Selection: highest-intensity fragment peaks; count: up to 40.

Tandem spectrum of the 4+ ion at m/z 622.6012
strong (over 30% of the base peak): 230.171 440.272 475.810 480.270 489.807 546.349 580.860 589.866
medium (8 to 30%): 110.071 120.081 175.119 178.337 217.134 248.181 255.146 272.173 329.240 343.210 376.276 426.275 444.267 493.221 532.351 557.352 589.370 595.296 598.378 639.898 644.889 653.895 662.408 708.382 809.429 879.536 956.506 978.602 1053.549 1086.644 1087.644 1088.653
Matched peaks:
m/z 110.071: imm H
m/z 120.081: imm F
m/z 175.119: y1
m/z 230.171: intact tag
m/z 255.146: y2-NH3
m/z 272.173: y2
m/z 343.210: y3
m/z 440.272: b3²⁺
m/z 480.270: y4
m/z 489.807: b4²⁺
m/z 546.349: b5²⁺
m/z 580.860: b6-H2O²⁺
m/z 589.866: b6²⁺
m/z 595.296: y5
m/z 644.889: b7-H2O²⁺
m/z 653.895: b7²⁺
m/z 708.382: y6
m/z 809.429: y7
m/z 879.536: b3
m/z 956.506: y8
m/z 978.602: b4
m/z 1053.549: y9
Candidate peptides:
  [TMT6plex]-K[TMT6plex]YEVLSQQPFTLDHAPR: 0.99
Molecular formula: C108[13C]8H181N27[15N]2O31; Precursor mass error: +2.8 ppm; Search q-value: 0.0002; Organism: Homo sapiens; Order taken from the database: K1-E3

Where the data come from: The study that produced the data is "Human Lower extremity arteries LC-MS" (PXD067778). Species sampled: Homo sapiens. Enzyme: trypsin. Recorded with HCD fragmentation (instrument: TripleTOF 5600).